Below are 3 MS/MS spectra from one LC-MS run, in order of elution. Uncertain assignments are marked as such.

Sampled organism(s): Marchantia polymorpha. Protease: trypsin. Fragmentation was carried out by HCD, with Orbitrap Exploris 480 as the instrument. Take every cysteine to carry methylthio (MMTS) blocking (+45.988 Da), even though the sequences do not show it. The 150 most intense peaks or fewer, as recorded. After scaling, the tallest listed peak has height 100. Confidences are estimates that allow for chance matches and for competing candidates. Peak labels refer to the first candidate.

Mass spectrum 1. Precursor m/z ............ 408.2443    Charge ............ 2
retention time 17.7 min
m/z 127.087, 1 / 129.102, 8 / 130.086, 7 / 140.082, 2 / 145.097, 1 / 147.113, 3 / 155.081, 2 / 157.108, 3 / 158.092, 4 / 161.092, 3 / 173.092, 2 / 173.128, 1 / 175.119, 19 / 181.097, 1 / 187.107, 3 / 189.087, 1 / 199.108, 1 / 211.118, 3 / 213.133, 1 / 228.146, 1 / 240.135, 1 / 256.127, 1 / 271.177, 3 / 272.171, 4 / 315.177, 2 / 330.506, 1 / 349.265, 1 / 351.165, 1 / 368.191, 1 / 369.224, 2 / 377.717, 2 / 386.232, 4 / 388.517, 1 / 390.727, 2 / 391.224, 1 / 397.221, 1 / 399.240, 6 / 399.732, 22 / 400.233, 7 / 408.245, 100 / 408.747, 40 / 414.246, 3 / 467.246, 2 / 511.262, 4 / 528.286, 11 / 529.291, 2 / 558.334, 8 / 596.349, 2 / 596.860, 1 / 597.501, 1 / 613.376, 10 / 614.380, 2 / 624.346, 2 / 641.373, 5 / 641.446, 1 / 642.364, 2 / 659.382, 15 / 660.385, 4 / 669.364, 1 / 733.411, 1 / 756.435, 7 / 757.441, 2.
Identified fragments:
157.108	y1-H2O
158.092	y1-NH3
175.119	y1
271.177	y2-NH3
315.177	b3
397.221	b4-NH3
399.240	prec-H2O²⁺
399.732	prec-NH3²⁺
400.233	prec-NH3²⁺ 13C
408.245	prec²⁺
408.747	prec²⁺ 13C
414.246	b4
511.262	b5-NH3
528.286	b5
529.291	b5 13C
558.334	y5
613.376	a6
614.380	a6 13C
624.346	b6-NH3
641.373	b6
659.382	y6
660.385	y6 13C
Putative peptide: RTGVNLR, probability 95%
Molecular formula: C33H62N14O10
Intensity explained: 76%

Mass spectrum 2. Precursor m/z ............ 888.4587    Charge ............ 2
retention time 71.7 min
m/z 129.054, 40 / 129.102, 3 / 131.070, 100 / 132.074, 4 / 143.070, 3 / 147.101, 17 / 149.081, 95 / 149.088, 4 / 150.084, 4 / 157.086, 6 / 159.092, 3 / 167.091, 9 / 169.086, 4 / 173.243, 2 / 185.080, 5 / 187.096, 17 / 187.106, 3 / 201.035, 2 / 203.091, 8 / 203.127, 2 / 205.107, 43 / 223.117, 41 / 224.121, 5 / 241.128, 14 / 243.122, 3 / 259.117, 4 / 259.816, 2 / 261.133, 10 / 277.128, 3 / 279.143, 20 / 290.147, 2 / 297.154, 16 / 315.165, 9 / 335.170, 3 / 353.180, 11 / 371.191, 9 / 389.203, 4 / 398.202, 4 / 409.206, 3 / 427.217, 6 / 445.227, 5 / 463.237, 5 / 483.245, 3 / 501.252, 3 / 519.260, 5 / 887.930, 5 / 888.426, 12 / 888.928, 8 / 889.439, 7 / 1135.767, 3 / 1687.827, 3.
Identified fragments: -
Putative peptide: no confident match

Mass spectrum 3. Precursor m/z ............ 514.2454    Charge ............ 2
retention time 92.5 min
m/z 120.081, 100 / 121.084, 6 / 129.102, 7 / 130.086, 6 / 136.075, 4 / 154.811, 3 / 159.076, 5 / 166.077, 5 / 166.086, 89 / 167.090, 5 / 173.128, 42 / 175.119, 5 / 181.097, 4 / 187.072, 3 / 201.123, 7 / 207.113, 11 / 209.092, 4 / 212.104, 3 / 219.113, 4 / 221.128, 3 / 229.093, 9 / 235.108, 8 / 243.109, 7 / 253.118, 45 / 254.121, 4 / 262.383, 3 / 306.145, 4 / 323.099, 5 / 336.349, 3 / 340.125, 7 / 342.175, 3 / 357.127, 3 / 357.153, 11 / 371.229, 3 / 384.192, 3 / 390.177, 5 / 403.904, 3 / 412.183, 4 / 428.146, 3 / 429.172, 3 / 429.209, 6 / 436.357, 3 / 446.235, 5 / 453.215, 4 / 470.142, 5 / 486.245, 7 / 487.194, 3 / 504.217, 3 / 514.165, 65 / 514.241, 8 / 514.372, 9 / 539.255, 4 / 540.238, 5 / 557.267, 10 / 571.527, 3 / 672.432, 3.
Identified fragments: -
Putative peptide: no reliable match